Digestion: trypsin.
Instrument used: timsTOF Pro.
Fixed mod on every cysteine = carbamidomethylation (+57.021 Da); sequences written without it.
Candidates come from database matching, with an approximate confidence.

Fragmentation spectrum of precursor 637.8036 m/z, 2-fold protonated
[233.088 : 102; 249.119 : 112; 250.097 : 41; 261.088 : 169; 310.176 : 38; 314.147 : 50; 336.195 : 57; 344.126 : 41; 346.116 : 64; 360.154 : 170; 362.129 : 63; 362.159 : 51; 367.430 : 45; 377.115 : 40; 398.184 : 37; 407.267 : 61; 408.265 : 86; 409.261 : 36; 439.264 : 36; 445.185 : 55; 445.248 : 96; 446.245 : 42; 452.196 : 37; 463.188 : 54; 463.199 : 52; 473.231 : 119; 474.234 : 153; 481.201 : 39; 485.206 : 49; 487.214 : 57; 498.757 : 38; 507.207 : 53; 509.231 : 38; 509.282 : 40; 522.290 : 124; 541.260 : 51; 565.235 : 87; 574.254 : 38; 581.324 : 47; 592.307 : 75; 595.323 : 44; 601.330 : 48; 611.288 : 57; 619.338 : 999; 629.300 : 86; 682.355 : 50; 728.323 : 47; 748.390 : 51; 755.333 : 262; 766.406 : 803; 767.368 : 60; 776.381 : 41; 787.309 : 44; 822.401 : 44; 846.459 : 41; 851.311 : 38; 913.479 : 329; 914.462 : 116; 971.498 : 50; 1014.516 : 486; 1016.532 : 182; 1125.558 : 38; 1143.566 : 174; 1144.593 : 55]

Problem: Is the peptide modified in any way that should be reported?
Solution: No.

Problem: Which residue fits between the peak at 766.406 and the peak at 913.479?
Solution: For a gap of 147.073, the match is phenylalanine (F), with residue mass 147.068.

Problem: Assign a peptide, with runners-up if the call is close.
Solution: {"METFFPDFIK": "99%"}

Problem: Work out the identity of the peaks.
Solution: 407.27 y3, 522.29 y4, 619.34 y5, 310.18 y5^2+, 766.41 y6, 913.48 y7, 1014.52 y8, 1143.57 y9, 261.09 b2, 362.13 b3, 601.33 y5-H2O, 748.39 y6-H2O, 498.76 y8-H2O^2+, 1125.56 y9-H2O, 344.13 b3-H2O, 629.30 precursor-NH3^2+, 360.15 int(FPD)

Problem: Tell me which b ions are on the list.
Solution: b2 and b3.

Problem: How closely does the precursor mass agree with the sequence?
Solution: theoretical_mz=637.8099; error=-9.9 ppm.

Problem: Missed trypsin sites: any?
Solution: Count: 0.